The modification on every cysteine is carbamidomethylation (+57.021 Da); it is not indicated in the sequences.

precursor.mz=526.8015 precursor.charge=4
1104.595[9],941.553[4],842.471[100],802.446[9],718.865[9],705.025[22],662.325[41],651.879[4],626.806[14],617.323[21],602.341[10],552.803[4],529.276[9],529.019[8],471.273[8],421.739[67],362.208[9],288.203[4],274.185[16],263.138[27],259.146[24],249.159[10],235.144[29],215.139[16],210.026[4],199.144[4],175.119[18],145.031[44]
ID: YNSKLPVVVYVPKDVEVR - good, 90%
Modifications: none
Calculated mass: 2103.1728 Da
Error: +1.9 ppm
Matched intensity: 62%
Cleavages seen: 8 of 17
Source protein: Ecotin (eco, Q88IC7)
Observed mass: 2103.177 Da
Explained peaks:
y1: 175.119
int VV: 199.144
int VY-CO: 235.144
int VY: 263.138
y2: 274.185
int VVY: 362.208
y7²⁺: 421.739
y8²⁺: 471.273
y9²⁺: 552.803
y10²⁺: 602.341
y5: 617.323
y11²⁺: 651.879
b7: 802.446
y7: 842.471
y8: 941.553
y9: 1104.595

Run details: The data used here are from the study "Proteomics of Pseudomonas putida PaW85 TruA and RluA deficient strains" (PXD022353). Species sampled: Pseudomonas putida KT2440. Sample conditions: strain: PaW85 (KT2440 isogenic); material: whole cells; genotype: rluA deletion; medium: M9 glucose + casamino acids; time: mid-log phase. The enzyme used for digestion was trypsin. Spectra were acquired on LTQ Orbitrap XL.